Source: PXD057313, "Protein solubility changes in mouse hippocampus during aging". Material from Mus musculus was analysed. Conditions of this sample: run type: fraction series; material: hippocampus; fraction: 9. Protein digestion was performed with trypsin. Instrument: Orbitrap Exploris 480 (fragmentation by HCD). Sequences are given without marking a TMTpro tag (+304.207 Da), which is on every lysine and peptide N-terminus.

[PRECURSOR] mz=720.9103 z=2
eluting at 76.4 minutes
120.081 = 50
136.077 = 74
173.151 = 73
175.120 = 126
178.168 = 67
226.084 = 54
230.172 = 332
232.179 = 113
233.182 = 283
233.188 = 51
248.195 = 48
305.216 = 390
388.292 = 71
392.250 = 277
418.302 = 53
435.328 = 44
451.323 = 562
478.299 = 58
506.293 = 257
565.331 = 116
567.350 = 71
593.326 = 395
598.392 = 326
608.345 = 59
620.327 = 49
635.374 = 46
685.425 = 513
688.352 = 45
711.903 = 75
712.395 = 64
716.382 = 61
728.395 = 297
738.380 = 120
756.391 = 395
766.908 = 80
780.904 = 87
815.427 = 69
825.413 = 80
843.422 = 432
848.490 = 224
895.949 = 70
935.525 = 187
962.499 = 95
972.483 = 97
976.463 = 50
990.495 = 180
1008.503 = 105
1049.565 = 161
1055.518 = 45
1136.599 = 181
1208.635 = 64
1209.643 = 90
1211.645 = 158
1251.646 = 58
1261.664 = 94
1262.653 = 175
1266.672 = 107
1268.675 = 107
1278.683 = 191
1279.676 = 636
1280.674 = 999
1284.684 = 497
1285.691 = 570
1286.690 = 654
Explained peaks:
- 451.323: y1 +K
- 598.392: y2 +F
- 685.425: y3 +S
- 848.490: y4 +Y
- 935.525: y5 +S
- 1049.565: y6 +N
- 392.250: b1 +S
- 506.293: b2 +N
- 593.326: b3 +S
- 756.391: b4 +Y
- 843.422: b5 +S
- 990.495: b6 +F
- 738.380: b4-H2O
- 825.413: b5-H2O
- 972.483: b6-H2O
- 478.299: a2
- 565.331: a3
- 728.395: a4
- 815.427: a5
- 962.499: a6
- 711.903: precursor-H2O++
- 712.395: precursor-NH3++
- 120.081: immonium F
- 136.077: immonium Y
- 305.216: whole tag
Possible peptides:
1. SNSYSFK [secure, 99%]
Chemical formula: C53[13C]14H103N11[15N]4O19
Theoretical neutral mass: 1439.7906 Da
Share of listed intensity explained: 45%
Cleavages seen: 6 of 6
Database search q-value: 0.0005
Protein match: NACHT and WD repeat domain-containing protein 2 (Nwd2, Q6P5U7)
Order not shown by the fragments: none